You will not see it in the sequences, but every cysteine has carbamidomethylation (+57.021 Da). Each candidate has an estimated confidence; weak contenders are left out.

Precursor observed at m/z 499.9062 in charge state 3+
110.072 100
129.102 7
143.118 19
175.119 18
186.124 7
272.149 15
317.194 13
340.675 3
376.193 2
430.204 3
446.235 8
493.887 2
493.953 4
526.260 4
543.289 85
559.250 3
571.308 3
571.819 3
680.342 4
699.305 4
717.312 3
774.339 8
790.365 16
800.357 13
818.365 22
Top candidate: RSGEEGTTHPEAAR
Posterior probability: 0.99
Precursor mass error: -0.0 ppm | Intensity explained: 85% | Backbone bonds with an ion: 8 of 13
Peaks accounted for:
175.119 → y(1)
317.194 → y(3)
446.235 → y(4)
543.289 → y(5)
272.149 → y(5)++
680.342 → y(6)
340.675 → y(6)++
430.204 → b(4)
559.250 → b(5)
717.312 → b(7)
818.365 → b(8)
526.260 → y(5)-NH3
699.305 → b(7)-H2O
800.357 → b(8)-H2O
790.365 → a(8)
110.072 → imm(H)

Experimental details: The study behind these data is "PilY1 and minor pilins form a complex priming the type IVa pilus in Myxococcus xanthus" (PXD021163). Taxonomy: Myxococcus xanthus DK 1622. Experimental condition: strain: DK1622 derivative. Proteins were cut into peptides with trypsin. Measurements were performed with Q Exactive as the instrument.